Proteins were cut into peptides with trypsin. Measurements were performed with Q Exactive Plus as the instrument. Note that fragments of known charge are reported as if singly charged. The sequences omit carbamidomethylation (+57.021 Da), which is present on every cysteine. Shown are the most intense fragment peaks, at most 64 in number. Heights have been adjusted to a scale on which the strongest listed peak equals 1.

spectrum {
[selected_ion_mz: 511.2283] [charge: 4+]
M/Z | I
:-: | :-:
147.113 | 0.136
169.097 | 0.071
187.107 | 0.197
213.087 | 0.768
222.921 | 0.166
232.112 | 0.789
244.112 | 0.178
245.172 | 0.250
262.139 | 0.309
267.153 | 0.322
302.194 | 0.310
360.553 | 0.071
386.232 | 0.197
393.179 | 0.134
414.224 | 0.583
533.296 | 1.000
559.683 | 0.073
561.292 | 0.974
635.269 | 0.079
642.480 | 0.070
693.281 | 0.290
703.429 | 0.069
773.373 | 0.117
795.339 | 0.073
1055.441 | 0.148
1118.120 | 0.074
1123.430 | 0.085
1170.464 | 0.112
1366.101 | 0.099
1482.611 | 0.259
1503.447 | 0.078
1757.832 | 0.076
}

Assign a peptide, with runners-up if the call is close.
1. RAWFPDVDEMMRDMDK - confident, 99%

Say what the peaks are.
147.113 (y(1)); 262.139 (y(2)); 386.232 (a(3)); 393.179 (y(3)); 414.224 (b(3)); 533.296 (a(4)); 561.292 (b(4)); 635.269 (y(10)²⁺); 773.373 (b(6)); 795.339 (y(6)); 1055.441 (y(8)); 1170.464 (y(9))